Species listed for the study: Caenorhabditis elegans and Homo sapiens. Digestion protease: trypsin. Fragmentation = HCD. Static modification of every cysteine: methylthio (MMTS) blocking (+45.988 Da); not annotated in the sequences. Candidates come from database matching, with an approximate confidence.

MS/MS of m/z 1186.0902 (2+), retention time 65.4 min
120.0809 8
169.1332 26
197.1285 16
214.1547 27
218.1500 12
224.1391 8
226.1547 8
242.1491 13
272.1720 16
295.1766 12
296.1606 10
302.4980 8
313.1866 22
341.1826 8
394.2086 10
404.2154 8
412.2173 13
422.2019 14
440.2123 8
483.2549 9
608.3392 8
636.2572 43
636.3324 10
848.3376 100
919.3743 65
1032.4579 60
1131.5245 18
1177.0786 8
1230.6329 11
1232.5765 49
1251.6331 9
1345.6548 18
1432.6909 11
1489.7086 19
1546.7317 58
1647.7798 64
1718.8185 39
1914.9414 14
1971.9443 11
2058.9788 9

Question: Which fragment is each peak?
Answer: 272.1720 y2, 636.2572 y5, 848.3376 y7, 919.3743 y8, 1032.4579 y9, 1131.5245 y10, 1232.5765 y11, 1345.6548 y12, 1432.6909 y13, 1489.7086 y14, 1546.7317 y15, 1647.7798 y16, 1718.8185 y17, 1914.9414 y19, 2058.9788 y21, 242.1491 b2, 313.1866 b3, 1971.9443 b21, 224.1391 b2-18, 295.1766 b3-18, 296.1606 b3-17, 440.2123 b5-17, 636.3324 b7-17, 214.1547 a2, 1177.0786 p-18(2+), 169.1332 internal PV-28, 197.1285 internal PV, 341.1826 internal SGPV, 483.2549 internal PVATGG

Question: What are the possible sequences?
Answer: QIASGPVATGGSITVLAPDSCQPR
Match confidence: 0.99

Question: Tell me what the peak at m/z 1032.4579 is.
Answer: m/z 1032.4579 is y9: the last 9 residues (LAPDSCQPR), charge 1+.

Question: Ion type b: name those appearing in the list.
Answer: b2, b3 and b21.

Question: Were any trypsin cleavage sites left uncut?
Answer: There are none.